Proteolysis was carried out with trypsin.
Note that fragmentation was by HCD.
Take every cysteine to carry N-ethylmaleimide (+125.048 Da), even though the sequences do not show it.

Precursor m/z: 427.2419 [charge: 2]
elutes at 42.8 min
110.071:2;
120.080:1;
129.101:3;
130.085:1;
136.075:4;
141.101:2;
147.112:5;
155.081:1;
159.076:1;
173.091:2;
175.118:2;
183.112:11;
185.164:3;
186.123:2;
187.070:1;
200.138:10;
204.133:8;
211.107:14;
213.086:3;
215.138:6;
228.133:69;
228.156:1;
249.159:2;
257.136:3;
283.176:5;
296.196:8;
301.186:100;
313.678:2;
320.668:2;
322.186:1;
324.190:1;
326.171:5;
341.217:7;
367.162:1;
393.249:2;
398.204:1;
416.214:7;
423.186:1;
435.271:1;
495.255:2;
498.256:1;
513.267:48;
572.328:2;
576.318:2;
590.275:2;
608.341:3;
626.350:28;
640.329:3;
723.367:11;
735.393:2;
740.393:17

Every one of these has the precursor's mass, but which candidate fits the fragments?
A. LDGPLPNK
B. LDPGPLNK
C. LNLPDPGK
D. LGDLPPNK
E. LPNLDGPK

The answer is LNLPDPGK, option C.

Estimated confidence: high, 99%
Fragment assignments:
147.112  y(1)
204.133  y(2)
301.186  y(3)
416.214  y(4)
513.267  y(5)
257.136  y(5)^2
626.350  y(6)
313.678  y(6)^2
740.393  y(7)
228.133  b(2)
341.217  b(3)
129.101  y(1)-18
130.085  y(1)-17
186.123  y(2)-18
283.176  y(3)-18
398.204  y(4)-18
495.255  y(5)-18
608.341  y(6)-18
723.367  y(7)-17
211.107  b(2)-17
324.190  b(3)-17
200.138  a(2)
155.081  PG internal
213.086  PD internal
326.171  LPD internal
367.162  PDPG internal